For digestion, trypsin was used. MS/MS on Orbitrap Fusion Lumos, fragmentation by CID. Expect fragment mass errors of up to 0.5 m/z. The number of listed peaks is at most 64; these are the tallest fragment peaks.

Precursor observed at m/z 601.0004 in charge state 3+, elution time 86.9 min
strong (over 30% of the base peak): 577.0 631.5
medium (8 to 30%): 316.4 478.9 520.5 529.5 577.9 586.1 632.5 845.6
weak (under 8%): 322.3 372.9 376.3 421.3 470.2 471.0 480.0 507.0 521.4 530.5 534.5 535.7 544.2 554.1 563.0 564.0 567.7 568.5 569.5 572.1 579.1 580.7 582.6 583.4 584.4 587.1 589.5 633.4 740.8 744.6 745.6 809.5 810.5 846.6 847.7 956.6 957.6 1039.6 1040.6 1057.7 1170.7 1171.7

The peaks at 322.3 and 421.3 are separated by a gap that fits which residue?
Measured gap 99.0 versus residue mass 99.1: a match to valine (V).

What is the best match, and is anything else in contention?
[+229.1629]-YTSGGNFTIPIVFR (0.99)

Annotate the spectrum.
y5(2+) (316.4) | y2 (322.3) | y6(2+) (372.9) | y3 (421.3) | b7(2+) (478.9) | b8-H2O(2+) (520.5) | b8(2+) (529.5) | b9-H2O(2+) (577.0) | b9(2+) (586.1) | y5 (631.5) | y5 isotope (632.5) | y6 (744.6) | y6 isotope (745.6) | b6 (809.5) | b6 isotope (810.5) | y7 (845.6) | y7 isotope (846.6) | b7 (956.6) | b8-H2O (1039.6) | b9 (1170.7) | b9 isotope (1171.7)

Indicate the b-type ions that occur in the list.
b6, b7, b8 and b9.

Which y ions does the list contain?
y2, y3, y5, y6 and y7.

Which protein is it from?
Pyruvate/2-oxoglutarate dehydrogenase complex dehydrogenase (E1) component (Synpcc7942_0143, Q31RZ4), residues 102 to 115 (not unique: other genes encoding it, 1).

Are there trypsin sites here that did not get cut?
No, none.